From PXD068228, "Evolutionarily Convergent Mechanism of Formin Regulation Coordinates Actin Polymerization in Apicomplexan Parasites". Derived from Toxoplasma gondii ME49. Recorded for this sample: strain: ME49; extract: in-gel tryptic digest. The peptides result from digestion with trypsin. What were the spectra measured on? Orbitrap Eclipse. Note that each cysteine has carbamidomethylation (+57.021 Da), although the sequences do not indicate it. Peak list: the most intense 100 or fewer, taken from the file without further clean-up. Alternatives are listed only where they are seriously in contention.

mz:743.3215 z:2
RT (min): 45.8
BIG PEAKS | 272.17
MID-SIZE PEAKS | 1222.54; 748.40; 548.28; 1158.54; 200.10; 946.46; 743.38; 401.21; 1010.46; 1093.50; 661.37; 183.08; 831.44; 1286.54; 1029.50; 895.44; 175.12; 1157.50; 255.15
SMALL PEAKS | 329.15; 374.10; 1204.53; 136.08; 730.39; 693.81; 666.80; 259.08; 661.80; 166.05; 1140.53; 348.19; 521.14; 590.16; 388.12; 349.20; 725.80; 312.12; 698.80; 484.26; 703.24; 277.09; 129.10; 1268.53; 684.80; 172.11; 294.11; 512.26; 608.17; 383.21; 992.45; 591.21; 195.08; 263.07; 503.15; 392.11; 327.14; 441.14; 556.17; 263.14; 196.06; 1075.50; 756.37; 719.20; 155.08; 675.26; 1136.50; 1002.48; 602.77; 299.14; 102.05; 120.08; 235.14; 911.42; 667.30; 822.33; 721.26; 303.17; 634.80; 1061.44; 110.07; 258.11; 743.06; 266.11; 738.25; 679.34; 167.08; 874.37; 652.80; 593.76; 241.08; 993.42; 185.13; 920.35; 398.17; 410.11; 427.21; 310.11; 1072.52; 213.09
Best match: AQEM[Oxidation]DM[Oxidation]SLFEPR (prob. 99%)
Mods: oxidation on M4 and oxidation on M6; Calculated monoisotopic mass: 1484.6276 Da; Explained intensity: 69%; Backbone bonds with an ion: 10 of 11; From protein: Myosin F (TGME49_278870, A0A125YRU2); Protein positions: 344-355; Taxon: Toxoplasma gondii; Measured neutral mass: 1484.628 Da
Peak identities: 102.05: immonium E, 120.08: immonium F, 172.11: a2, 175.12: y1, 183.08: b2-NH3, 200.10: b2, 255.15: y2-NH3, 258.11: QE internal, 259.08: EM[Oxidation]-H2O internal, 263.07: M[Oxidation]D internal, 272.17: y2, 277.09: EM[Oxidation] internal, 312.12: b3-NH3, 329.15: b3, 348.19: SLF internal, 374.10: EM[Oxidation]D-H2O internal, 383.21: y3-H2O, 392.11: EM[Oxidation]D internal, 401.21: y3, 410.11: M[Oxidation]DM[Oxidation] internal, 548.28: y4, 591.21: b5, 661.37: y5, 698.80: y11-H2O(2+), 730.39: y6-H2O, 738.25: b6, 748.40: y6, 831.44: y7-CH4SO, 895.44: y7, 920.35: b8-H2O, 946.46: y8-CH4SO, 992.45: y8-H2O, 1010.46: y8, 1093.50: y9-CH4SO, 1157.50: y9, 1222.54: y10-CH4SO, 1268.53: y10-H2O, 1286.54: y10